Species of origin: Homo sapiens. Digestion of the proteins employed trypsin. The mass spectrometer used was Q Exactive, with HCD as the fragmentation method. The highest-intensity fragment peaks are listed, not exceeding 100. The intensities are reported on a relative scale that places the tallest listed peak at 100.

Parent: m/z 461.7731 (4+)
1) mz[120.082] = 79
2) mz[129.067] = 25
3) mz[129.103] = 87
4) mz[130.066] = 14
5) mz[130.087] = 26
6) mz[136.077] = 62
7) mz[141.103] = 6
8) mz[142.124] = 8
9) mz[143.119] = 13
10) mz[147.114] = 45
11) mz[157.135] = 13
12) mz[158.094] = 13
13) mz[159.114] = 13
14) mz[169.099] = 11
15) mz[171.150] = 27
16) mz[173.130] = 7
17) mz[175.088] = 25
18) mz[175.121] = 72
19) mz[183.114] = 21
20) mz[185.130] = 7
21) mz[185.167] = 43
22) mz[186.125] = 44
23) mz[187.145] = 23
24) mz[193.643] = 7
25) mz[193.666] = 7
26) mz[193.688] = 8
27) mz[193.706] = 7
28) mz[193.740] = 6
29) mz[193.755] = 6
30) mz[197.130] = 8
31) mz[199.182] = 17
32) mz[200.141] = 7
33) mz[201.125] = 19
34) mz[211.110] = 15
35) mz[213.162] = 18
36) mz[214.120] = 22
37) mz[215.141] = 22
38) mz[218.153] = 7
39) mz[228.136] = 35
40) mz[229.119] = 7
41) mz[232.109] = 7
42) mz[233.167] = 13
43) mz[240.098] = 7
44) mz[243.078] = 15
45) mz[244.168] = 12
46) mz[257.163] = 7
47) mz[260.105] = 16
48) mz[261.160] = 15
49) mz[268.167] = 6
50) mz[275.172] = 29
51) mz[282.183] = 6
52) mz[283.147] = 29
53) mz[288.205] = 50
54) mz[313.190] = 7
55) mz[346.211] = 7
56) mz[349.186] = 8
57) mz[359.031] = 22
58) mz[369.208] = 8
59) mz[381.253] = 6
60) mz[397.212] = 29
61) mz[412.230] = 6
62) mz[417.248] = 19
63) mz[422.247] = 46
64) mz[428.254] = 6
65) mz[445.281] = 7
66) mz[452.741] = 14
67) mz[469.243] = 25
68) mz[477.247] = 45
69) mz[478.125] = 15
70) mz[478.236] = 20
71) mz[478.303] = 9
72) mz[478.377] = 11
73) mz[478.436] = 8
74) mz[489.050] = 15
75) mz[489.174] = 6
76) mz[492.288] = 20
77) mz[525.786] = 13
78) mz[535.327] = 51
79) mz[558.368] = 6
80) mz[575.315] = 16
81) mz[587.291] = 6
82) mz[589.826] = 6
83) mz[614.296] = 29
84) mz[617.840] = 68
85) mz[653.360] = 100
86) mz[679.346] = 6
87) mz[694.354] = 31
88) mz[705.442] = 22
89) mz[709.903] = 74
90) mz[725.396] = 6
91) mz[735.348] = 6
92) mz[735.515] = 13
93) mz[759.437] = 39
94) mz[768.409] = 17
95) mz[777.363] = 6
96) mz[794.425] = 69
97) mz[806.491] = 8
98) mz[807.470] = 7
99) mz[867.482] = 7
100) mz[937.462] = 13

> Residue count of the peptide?
The peptide has 17 residues.

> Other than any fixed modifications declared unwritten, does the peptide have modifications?
None to report.

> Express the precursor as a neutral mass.
1843.063 Da, where the mass equals 4 times (m/z − 1.00728).

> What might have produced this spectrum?
#1 INVVLAGGHVVPRDEIR | confident

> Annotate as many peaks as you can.
y12^2+ (653.360), y13^2+ (709.903), y1 (175.121), y11^2+ (617.840), y2 (288.205), b9-18^2+ (422.247), y14^2+ (759.437), b2 (228.136), y8^2+ (492.288), y3 (417.248), y6-17 (768.409), b2-17 (211.110), y1-17 (158.094), y7-17 (867.482), a2 (200.141), int. NVV (313.190), y11^3+ (412.230)